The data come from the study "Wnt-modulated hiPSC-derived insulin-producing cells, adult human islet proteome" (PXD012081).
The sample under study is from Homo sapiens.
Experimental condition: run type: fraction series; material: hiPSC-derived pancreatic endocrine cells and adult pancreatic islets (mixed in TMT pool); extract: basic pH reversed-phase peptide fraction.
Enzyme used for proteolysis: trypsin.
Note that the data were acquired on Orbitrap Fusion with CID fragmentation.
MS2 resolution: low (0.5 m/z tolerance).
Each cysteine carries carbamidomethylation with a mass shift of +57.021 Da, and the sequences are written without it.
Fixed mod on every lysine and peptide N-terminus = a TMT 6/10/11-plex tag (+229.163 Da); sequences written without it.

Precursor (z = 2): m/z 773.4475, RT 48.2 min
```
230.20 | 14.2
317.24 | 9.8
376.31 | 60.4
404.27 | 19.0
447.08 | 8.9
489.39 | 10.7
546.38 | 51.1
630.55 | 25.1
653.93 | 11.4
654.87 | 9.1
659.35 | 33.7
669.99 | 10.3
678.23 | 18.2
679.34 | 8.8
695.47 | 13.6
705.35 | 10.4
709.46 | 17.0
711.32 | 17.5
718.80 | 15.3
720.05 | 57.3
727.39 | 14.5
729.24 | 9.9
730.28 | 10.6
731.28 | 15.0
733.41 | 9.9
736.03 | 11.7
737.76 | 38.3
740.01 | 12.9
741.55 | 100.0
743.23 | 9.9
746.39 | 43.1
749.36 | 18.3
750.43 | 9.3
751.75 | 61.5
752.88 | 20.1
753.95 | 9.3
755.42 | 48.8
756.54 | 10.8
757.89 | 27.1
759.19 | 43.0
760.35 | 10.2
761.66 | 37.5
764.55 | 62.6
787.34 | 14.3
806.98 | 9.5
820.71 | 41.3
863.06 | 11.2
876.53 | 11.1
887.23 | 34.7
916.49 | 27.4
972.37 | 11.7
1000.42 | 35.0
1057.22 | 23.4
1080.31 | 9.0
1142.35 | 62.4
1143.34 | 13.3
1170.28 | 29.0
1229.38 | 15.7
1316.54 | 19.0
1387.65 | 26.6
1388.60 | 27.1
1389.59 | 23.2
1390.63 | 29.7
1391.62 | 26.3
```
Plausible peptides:
1. SSPEEQLGIK, confident, 99%
Modifications: only the fixed ones
Theoretical neutral mass: 1544.8816 Da
Mass error: -0.7 ppm
Taxon: Homo sapiens
Observed mass: 1544.880 Da
Annotated peaks:
317.24: b1
376.31: y1
404.27: b2
489.39: y2
546.38: y3
659.35: y4
759.19: b5
760.35: b5 iso1
764.55: parent-H2O^2+
787.34: y5
887.23: b6
916.49: y6
1000.42: b7
1142.35: y8
1143.34: y8 iso1
1229.38: y9